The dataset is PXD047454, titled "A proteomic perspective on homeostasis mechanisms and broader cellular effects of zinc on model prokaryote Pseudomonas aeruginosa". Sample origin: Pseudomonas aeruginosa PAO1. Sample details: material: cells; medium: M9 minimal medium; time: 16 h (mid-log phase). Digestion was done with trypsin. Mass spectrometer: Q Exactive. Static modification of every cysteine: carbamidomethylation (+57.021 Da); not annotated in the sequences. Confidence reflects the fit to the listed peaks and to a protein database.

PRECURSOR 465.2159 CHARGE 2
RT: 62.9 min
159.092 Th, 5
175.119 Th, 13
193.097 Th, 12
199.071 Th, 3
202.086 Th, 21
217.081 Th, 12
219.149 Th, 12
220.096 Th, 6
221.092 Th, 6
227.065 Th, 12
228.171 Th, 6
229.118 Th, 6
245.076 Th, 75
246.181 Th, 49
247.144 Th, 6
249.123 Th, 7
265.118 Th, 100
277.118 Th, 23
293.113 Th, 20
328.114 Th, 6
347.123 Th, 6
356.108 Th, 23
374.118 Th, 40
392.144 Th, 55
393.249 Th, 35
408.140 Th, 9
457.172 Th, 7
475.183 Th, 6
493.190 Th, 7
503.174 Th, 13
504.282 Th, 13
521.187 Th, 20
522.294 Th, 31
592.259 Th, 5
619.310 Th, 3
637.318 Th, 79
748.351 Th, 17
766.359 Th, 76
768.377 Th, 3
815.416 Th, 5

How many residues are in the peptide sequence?
Residues: 7.

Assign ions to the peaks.
246.181 (y2+ +VK) | 393.249 (y3+ +F) | 522.294 (y4+ +E) | 637.318 (y5+ +D) | 766.359 (y6+ +E) | 293.113 (b2+ +YE) | 408.140 (b3+ +D) | 228.171 (y2-H2O+) | 504.282 (y4-H2O+) | 619.310 (y5-H2O+) | 748.351 (y6-H2O+) | 265.118 (a2+) | 217.081 (internal ED-CO) | 219.149 (internal FV-CO) | 227.065 (internal ED-H2O) | 245.076 (internal ED) | 247.144 (internal FV) | 249.123 (internal EF-CO) | 277.118 (internal EF) | 356.108 (internal EDE-H2O) | 374.118 (internal EDE) | 392.144 (internal DEF) | 521.187 (internal EDEF)

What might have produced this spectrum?
YEDEFVK (firm)

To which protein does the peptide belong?
UDP-3-O-acyl-N-acetylglucosamine deacetylase (lpxC, P47205), residues 230 to 236.

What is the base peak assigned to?
The ion observed at m/z 265.118 is a2+. It represents the first 2 residues (YE), charge 1+, minus CO.

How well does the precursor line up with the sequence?
The mass error is -0.6 ppm, as the calculated m/z is 465.2162.

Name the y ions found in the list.
y2, y3, y4, y5 and y6.